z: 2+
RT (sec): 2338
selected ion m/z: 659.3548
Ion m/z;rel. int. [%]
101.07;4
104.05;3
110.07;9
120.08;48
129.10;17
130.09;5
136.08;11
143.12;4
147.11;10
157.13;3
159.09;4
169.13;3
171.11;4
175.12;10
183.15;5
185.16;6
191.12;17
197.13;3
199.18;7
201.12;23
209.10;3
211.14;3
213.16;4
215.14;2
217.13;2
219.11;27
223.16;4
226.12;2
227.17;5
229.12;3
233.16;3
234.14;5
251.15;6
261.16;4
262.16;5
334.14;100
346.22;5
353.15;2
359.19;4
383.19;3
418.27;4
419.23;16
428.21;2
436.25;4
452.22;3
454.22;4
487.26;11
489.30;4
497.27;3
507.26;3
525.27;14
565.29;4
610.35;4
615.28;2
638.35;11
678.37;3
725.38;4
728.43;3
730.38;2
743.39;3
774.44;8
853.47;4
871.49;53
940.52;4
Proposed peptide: FADIPN[Deamidated]GLAAISK
Estimated confidence: uncertain, 50%
Other possibilities: FADIPN[Deamidated]GLAALSK [uncertain, 50%]
Ions assigned for the first candidate: 120.08 imm. F; 129.10 y1-H2O; 130.09 y1-NH3; 143.12 internal-GL-CO; 147.11 y1; 171.11 internal-GL; 183.15 internal-IP-CO; 191.12 a2; 201.12 internal-IS; 211.14 internal-IP; 219.11 b2; 229.12 internal-DI; 234.14 y2; 334.14 b3; 418.27 y4; 489.30 y5; 525.27 internal-PN[Deamidated]GLAA; 774.44 y8; 853.47 y9-H2O; 871.49 y9

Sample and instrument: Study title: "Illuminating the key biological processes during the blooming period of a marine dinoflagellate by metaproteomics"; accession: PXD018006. Material from Prorocentrum donghaiense was analysed. Conditions of this sample: material: cells (field phytoplankton); setting: coastal sea, dinoflagellate bloom area; extract: tryptic peptides, high-pH reversed-phase fraction. Cleaved with trypsin. The instrument in this experiment was Q Exactive HF; ions were fragmented by HCD.